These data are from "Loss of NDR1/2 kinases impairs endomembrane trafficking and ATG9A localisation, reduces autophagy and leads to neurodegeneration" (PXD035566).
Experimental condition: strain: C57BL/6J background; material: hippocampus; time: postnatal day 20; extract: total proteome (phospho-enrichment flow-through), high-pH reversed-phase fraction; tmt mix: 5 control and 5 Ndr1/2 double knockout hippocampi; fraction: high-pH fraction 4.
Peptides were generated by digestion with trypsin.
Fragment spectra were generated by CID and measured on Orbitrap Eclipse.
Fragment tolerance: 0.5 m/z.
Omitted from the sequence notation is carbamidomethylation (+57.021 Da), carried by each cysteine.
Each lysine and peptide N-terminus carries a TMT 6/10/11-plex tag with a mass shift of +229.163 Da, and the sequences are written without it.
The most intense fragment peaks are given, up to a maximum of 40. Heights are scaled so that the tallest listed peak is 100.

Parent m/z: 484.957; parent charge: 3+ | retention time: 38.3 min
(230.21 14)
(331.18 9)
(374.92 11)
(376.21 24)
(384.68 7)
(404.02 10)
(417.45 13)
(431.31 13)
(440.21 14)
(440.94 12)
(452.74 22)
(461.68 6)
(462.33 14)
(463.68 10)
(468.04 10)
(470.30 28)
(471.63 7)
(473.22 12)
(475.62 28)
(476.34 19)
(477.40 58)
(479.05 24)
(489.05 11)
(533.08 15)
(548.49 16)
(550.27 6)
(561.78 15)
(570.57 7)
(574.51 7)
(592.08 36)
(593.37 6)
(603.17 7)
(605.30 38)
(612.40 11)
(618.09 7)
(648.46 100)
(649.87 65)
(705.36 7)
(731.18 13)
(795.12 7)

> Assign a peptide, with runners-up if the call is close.
YRAQLDTK
Estimated confidence: firm
Next best: none

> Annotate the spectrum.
[(477.40, "y2"), (592.08, "y3"), (376.21, "y1"), (479.05, "parent-H2O+++"), (452.74, "y6++"), (417.45, "y5++"), (431.31, "b5++"), (374.92, "b4++"), (489.05, "b6++"), (705.36, "y4"), (603.17, "b3-NH3")]

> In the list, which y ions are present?
y1, y2, y3, y4, y5 and y6.

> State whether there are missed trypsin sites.
1 (after R2).

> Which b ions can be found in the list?
b4, b5 and b6.